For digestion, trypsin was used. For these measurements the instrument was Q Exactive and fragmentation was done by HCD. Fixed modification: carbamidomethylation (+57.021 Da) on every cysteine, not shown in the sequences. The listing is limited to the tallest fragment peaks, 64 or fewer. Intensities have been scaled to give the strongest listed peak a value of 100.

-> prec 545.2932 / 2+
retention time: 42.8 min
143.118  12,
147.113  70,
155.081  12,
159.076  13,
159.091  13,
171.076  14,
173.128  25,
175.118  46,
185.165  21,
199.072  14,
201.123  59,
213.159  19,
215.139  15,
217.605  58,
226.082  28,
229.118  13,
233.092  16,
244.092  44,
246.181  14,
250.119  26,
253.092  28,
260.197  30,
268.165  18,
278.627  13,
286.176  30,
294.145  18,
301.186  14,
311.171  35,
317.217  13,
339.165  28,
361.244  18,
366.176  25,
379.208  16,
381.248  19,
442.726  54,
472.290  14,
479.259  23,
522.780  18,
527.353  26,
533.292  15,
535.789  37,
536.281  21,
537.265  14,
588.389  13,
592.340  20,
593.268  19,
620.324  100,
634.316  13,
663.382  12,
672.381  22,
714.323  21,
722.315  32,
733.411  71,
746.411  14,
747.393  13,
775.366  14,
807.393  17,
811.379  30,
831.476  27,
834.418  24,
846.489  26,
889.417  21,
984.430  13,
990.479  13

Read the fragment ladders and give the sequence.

Given a precursor m/z of 545.2932 and a charge of 2+, the neutral mass equals 1088.572 Da.

y-ion series, C-terminus onward, starting at 19.018 (water plus a proton):
y1 147.113: +128.095 = K
y2 246.181: +99.068 = V
y3 317.217: +71.036 = A
y5 533.292: +216.075 = a gap that may be D + T, or E + S (this step gives no order)
y6 620.324: +87.032 = S
y7 733.411: +113.087 = L/I
y8 846.489: +113.078 = L/I
Last y ion to MH+: 243.09 = a gap that may be D + Q, or E + N, or G + W (this step gives no order)

Putting the steps together: [243.09 Da]LLS[216.075 Da]AVK. This is not a full sequence. Each L may be isoleucine.

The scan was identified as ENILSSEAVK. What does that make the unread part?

- EN: calculated 243.086, observed 243.09
- SE: calculated 216.075, observed 216.075
The peptide's calculated mass is 1088.571 Da.

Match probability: 0.99
Ions assigned:
y1	147.11
y2	246.18
y3	317.22
y5	533.29
y6	620.32
y7	733.41
y8	846.49
b2	244.09
b2-H2O	226.08
b3-H2O	339.17